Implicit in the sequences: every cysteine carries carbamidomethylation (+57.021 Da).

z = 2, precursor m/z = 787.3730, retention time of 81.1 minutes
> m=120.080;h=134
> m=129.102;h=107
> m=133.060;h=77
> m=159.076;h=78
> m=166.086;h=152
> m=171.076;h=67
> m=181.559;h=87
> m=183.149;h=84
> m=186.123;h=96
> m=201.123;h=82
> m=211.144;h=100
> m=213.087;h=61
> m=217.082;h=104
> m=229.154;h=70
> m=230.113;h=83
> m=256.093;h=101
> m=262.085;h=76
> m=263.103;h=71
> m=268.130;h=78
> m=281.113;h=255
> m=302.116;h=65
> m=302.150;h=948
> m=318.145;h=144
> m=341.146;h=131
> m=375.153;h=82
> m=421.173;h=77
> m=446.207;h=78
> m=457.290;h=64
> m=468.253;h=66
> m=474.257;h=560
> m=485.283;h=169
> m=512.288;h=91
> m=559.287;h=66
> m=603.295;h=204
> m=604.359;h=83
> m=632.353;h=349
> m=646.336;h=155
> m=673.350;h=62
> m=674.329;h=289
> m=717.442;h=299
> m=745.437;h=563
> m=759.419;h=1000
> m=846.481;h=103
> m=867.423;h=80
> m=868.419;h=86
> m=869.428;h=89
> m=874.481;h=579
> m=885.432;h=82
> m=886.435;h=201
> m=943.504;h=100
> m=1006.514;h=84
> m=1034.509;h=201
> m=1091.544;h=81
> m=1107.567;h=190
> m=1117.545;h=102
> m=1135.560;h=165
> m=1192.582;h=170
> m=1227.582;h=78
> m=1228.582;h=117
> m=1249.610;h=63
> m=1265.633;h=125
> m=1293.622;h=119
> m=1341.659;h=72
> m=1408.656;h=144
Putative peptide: TRNIFIECTGTDF
Certainty: secure, 99%
Modified residues: only the fixed ones | Calculated monoisotopic mass: 1572.7242 Da | Error: +4.6 ppm | Intensity explained: 41% | Cleavages seen: 9 of 12 | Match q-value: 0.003 | Observed mass: 1572.731 Da | Residues the ladder does not order: T1-I4
Fragment ions: [(874.481, "b7"), (745.437, "b6"), (632.353, "b5"), (717.442, "a6"), (281.113, "y2"), (1034.509, "b8"), (1107.567, "a9"), (1192.582, "b10"), (485.283, "b4"), (1135.560, "b9"), (166.086, "y1"), (1408.656, "b12"), (120.080, "imm F"), (1265.633, "a11"), (1293.622, "b11"), (846.481, "a7"), (1117.545, "b9-H2O"), (1006.514, "a8"), (604.359, "a5"), (375.153, "internal TGTD"), (421.173, "y4-H2O"), (263.103, "y2-H2O"), (468.253, "b4-NH3"), (457.290, "a4")]

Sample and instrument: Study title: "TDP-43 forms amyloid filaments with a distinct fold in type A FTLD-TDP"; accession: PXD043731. The sample was sourced from Homo sapiens. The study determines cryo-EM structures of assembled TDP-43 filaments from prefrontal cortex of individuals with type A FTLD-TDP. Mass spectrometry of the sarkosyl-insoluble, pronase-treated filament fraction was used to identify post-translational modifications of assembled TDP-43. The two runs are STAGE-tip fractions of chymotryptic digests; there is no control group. Digest: chymotrypsin. The spectra come from Orbitrap Eclipse, and fragmentation was by HCD.